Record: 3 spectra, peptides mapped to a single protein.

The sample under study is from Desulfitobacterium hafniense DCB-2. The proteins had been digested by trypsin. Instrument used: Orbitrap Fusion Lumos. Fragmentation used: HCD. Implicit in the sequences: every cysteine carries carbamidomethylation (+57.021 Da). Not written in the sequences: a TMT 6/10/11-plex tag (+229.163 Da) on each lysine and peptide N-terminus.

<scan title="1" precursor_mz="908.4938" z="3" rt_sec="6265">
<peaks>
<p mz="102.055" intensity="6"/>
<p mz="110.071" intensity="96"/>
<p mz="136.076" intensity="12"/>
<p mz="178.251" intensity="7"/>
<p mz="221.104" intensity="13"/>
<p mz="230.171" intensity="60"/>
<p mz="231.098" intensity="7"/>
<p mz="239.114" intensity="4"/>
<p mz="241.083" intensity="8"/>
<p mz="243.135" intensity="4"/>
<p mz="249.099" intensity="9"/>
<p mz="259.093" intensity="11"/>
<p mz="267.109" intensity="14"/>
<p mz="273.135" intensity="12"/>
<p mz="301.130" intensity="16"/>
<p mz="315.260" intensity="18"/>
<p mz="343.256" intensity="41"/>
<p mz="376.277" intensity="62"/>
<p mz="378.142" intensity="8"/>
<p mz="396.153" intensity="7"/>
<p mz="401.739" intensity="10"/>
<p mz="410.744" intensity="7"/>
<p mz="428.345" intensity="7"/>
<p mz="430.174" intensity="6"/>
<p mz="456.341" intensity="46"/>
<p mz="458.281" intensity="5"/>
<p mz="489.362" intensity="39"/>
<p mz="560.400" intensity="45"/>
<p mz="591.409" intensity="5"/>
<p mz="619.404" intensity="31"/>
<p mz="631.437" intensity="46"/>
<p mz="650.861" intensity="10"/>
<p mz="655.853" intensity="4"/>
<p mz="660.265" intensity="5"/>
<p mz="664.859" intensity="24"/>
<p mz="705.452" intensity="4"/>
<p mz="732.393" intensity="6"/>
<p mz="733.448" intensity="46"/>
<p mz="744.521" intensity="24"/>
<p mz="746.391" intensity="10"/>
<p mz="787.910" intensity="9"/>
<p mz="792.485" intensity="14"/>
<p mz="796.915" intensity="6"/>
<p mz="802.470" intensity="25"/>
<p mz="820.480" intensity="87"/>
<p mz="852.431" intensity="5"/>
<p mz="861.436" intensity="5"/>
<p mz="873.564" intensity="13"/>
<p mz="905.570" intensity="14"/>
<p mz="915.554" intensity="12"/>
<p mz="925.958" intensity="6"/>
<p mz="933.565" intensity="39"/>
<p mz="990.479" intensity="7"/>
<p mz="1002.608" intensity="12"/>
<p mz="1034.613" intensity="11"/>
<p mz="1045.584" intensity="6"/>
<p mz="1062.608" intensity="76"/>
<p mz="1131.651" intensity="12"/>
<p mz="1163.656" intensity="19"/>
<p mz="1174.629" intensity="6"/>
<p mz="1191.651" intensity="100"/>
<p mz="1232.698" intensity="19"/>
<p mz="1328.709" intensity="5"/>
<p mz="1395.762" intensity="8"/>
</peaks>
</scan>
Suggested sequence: LIYNSIEEHYTEEELAAIK (prob. 0.99)
Explained peaks: 102.055 immonium E | 110.071 immonium H | 136.076 immonium Y | 230.171 intact tag | 231.098 internal TE | 239.114 internal EH-CO | 241.083 internal EE-H2O | 243.135 internal IE | 249.099 internal EH-H2O | 259.093 internal EE | 267.109 internal EH | 273.135 internal HY-CO | 301.130 internal HY | 315.260 a1 | 343.256 b1 | 376.277 y1 | 378.142 internal EEH-H2O | 396.153 internal EEH | 428.345 a2 | 430.174 internal EHY | 456.341 b2 | 489.362 y2 | 560.400 y3 | 591.409 a3 | 619.404 b3 | 631.437 y4 | 655.853 b9-H2O 2+ | 664.859 b9 2+ | 705.452 a4 | 733.448 b4 | 744.521 y5 | 746.391 b10 2+ | 787.910 b11-H2O 2+ | 792.485 a5 | 796.915 b11 2+ | 802.470 b5-H2O | 820.480 b5 | 852.431 b12-H2O 2+ | 861.436 b12 2+ | 873.564 y6 | 905.570 a6 | 915.554 b6-H2O | 925.958 b13 2+ | 933.565 b6 | 990.479 b14 2+ | 1002.608 y7 | 1034.613 a7 | 1045.584 b7-NH3 | 1062.608 b7 | 1131.651 y8 | 1163.656 a8 | 1174.629 b8-NH3 | 1191.651 b8 | 1232.698 y9 | 1328.709 b9 | 1395.762 y10

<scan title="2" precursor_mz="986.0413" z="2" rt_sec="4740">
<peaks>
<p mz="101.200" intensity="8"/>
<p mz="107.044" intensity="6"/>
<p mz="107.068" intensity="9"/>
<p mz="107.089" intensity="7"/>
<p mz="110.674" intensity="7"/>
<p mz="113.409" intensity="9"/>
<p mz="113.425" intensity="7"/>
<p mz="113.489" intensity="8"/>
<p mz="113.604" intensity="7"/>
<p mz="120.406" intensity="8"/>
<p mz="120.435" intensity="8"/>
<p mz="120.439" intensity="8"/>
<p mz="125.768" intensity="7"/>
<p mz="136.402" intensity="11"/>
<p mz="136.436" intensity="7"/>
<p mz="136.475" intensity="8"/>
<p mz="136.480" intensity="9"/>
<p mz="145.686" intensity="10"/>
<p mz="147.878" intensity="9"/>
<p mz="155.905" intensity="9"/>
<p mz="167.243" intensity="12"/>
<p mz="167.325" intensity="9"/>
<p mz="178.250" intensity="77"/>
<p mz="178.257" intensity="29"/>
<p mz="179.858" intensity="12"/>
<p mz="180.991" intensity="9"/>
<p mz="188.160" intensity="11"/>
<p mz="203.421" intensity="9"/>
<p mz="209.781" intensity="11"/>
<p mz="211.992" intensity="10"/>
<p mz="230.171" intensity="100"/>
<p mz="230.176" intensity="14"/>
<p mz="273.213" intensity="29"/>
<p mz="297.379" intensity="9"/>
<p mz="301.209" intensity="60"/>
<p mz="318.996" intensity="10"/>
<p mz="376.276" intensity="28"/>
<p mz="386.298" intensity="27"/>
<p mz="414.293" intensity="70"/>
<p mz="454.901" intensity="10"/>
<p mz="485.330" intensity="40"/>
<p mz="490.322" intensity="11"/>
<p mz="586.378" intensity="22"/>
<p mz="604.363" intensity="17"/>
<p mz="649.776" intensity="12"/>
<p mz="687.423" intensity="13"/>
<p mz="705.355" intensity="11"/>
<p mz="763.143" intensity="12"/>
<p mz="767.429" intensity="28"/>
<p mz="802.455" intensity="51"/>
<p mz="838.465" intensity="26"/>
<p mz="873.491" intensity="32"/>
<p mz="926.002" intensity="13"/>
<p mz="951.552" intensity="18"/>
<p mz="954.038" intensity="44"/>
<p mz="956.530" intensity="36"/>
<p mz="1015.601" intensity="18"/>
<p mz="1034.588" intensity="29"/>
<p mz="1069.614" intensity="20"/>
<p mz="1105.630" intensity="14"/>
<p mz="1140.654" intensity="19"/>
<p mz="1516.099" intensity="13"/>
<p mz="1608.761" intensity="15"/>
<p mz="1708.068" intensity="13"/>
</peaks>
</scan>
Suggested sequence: AIATTDAM(ox)IAYNNK (prob. 0.99)
Explained peaks: 230.171 intact tag | 273.213 a1 | 301.209 b1 | 376.276 y1 | 386.298 a2 | 414.293 b2 | 485.330 b3 | 490.322 y2 | 586.378 b4 | 604.363 y3 | 687.423 b5 | 767.429 y4 | 802.455 b6 | 838.465 y5 | 873.491 b7 | 951.552 y6 | 954.038 prec-CH4SO 2+ | 956.530 b8-CH4SO | 1034.588 y7-CH4SO | 1069.614 b9-CH4SO | 1105.630 y8-CH4SO | 1140.654 b10-CH4SO

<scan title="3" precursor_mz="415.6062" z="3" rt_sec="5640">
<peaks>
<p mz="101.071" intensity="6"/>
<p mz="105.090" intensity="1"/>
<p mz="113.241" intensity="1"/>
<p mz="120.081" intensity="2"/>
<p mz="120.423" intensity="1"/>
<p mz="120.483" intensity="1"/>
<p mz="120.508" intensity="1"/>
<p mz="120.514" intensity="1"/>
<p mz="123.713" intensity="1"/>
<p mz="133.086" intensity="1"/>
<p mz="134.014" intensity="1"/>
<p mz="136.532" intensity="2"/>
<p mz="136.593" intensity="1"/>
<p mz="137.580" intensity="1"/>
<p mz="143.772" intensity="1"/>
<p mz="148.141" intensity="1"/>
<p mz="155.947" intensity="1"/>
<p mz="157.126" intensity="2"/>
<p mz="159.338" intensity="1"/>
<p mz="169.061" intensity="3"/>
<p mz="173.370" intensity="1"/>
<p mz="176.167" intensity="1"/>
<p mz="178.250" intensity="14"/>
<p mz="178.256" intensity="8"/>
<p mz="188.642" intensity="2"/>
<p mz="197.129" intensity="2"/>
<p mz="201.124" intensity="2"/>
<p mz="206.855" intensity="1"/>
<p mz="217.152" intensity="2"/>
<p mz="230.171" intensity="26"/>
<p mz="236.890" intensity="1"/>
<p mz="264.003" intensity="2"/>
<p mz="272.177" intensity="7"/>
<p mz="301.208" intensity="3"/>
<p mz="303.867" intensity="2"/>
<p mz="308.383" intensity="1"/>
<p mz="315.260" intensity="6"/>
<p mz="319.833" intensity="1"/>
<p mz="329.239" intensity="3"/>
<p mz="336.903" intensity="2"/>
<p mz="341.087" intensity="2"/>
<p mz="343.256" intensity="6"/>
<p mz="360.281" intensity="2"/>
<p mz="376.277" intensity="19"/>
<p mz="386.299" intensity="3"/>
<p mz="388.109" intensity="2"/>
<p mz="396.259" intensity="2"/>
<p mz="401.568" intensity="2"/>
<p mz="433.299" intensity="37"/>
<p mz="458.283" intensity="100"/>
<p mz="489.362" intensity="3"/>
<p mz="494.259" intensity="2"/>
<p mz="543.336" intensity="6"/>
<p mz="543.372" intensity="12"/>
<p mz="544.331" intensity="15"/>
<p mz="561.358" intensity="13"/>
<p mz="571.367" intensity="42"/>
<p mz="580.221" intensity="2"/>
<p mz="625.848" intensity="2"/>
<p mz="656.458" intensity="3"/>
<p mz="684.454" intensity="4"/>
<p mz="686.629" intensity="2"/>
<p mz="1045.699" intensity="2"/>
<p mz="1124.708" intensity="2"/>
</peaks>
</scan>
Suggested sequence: IDLLQGK (prob. 0.90)
Explained peaks: 101.071 immonium Q | 188.642 y1 2+ | 217.152 y2 2+ | 230.171 intact tag | 315.260 a1 | 343.256 b1 | 376.277 y1 | 433.299 y2 | 458.283 b2 | 543.372 a3 | 544.331 y3-NH3 | 561.358 y3 | 571.367 b3 | 656.458 a4 | 684.454 b4

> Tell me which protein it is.
[methyl-Co(III) glycine betaine-specific corrinoid protein]--tetrahydrofolate methyltransferase (mtgA, Q24SP6).

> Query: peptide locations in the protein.
LIYNSIEEHYTEEELAAIK (126-144), IDLLQGK (167-173), AIATTDAMIAYNNK (276-289).

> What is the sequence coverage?
The peptides cover 40 of the 306 residues, i.e. 13%.